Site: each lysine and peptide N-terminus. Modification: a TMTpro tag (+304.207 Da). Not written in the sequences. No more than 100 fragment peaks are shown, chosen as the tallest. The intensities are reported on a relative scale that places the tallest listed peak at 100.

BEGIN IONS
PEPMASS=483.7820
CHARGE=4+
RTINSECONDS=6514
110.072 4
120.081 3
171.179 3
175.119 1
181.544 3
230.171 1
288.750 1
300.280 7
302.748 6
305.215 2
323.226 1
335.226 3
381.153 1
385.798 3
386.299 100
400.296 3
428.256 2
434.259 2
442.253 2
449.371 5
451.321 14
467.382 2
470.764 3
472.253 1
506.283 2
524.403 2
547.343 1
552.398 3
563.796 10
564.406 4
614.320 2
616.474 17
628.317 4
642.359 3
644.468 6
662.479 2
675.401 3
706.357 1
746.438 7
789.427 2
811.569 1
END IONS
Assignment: ELQAHGADELLK
Confidence: high, 99%
Formula: C73[13C]14H144N18[15N]4O26; Calculated monoisotopic mass: 1931.0973 Da; Bonds covered: 11 of 11; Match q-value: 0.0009; Species: Mus musculus; Measured neutral mass: 1931.099 Da; Order not fixed by the main ion series: none
Annotated peaks: 110.072 immonium H; 305.215 intact tag; 381.153 internal HGAD; 434.259 b1; 442.253 b5++; 451.321 y1; 470.764 b6++; 506.283 b7++; 547.343 b2; 563.796 b8++; 564.406 y2; 628.317 b9++; 675.401 b3; 746.438 b4

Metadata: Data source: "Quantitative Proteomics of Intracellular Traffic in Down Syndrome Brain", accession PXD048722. Organism of origin: Mus musculus. Conditions of this sample: strain: Ts65Dn x B6C3F1 offspring; material: cerebral cortex synaptic fraction; extract: Triton-insoluble synaptic fraction. The protease here was trypsin. Mass spectrometer: Orbitrap Fusion.